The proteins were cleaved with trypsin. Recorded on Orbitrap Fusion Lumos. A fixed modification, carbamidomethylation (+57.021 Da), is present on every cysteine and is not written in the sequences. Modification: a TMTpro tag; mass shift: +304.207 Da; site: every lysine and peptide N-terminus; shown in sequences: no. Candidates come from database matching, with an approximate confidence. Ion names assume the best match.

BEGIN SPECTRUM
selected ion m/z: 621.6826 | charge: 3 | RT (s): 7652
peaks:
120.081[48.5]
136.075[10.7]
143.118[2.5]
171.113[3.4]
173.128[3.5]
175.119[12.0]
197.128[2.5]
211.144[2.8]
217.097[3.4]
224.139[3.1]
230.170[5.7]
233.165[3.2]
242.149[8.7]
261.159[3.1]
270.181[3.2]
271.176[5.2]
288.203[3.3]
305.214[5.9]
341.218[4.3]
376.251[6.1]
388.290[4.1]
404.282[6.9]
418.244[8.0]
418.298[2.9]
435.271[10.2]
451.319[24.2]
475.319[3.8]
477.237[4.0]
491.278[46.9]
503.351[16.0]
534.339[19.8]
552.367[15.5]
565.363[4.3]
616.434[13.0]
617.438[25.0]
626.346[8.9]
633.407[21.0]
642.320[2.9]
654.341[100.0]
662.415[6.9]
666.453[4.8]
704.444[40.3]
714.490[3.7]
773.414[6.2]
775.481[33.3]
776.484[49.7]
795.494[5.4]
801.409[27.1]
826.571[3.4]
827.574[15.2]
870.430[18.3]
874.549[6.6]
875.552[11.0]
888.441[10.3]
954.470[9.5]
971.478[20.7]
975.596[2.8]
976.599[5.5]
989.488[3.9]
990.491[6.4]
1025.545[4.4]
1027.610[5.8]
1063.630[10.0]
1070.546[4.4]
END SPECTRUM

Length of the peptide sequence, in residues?
It has 14 residues.

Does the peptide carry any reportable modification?
No, none to report.

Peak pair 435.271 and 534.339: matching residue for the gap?
The gap equals 99.068 and corresponds to valine (V), which has a residue mass of 99.068.

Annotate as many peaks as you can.
- y(1), 175.119
- y(2), 288.203
- y(3), 435.271
- y(4), 534.339
- y(5), 633.407
- y(6), 704.444
- y(7), 775.481
- y(8), 874.549
- y(9), 975.596
- b(1), 376.251
- b(2), 491.278
- b(3), 654.341
- b(4), 801.409
- b(5), 888.441
- b(6), 989.488
- y(2)-17, 271.176
- y(3)-17, 418.244
- b(5)-18, 870.430
- b(6)-18, 971.478
- b(7)-18, 1070.546
- a(3), 626.346
- a(4), 773.414
- int VA-28, 143.118
- int VA, 171.113
- int FL-28, 233.165
- int VAA, 242.149
- int FL, 261.159
- int AVV, 270.181
- int VAAV, 341.218
- imm(F), 120.081
- imm(Y), 136.075
- tag ion, 305.214

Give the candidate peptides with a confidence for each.
ADYFSTVAAVVFLR
Confidence in the match: 0.99
Also possible: n/a

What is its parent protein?
Replication protein A 70 kDa DNA-binding subunit (Rpa1, Q8VEE4), residues 468 to 481.

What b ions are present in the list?
b1, b2, b3, b4, b5 and b6.

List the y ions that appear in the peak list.
y1, y2, y3, y4, y5, y6, y7, y8 and y9.

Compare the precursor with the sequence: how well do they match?
The error is -0.2 ppm, given a calculated m/z of 621.6827.